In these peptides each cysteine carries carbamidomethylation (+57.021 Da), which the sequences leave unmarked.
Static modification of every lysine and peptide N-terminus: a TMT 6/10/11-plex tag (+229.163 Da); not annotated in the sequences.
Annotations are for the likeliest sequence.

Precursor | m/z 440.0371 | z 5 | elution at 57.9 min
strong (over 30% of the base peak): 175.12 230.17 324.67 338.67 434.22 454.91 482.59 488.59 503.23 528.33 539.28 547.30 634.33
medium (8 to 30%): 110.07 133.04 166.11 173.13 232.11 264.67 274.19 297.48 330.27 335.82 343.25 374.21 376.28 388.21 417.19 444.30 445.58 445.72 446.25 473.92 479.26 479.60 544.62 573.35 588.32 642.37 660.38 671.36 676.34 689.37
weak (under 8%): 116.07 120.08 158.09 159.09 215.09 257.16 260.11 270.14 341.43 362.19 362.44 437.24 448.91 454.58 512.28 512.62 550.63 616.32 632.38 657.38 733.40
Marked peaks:
y1 +R 175.12
y2 +V 274.19
y3 +C 434.22
y4 +L 547.30
y5 +S 634.33
y6 +V 733.40
b3 +HGD 539.28
b3^2 270.14
b4 +H 676.34
b4^2 338.67
b5^2 +V 388.21
b6^2 +D 445.72
b6^3 297.48
b7^2 +D 503.23
b7^3 335.82
b8^3 +K 454.91
b9^3 +T 488.59
b11^3 +VS 550.63
b12^3 +L 588.32
y1-NH3 158.09
y2-NH3 257.16
y3-NH3 417.19
y5-H2O 616.32
internal CV-CO 232.11
internal CV 260.11
internal DDKT 689.37
immonium H 110.07
immonium C(cam) 133.04
cleaved tag 230.17
Best candidate: HGDHVDDKTVSLCVR - 99%
Modifications: only the fixed ones
Calculated mass: 2195.1523 Da
Intensity explained: 61%
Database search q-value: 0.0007
Protein: Ferredoxin--NADP reductase (Synpcc7942_0978, Q31PL1)
Order not shown by the fragments: H1-D3

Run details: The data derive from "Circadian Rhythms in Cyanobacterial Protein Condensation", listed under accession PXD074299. Sample organism: Synechococcus elongatus PCC 7942 = FACHB-805. The sample: strain: PCC 7942; time: dawn; extract: soluble supernatant fraction. Digested with trypsin. Spectra were acquired by HCD fragmentation; the instrument was Orbitrap Fusion Lumos.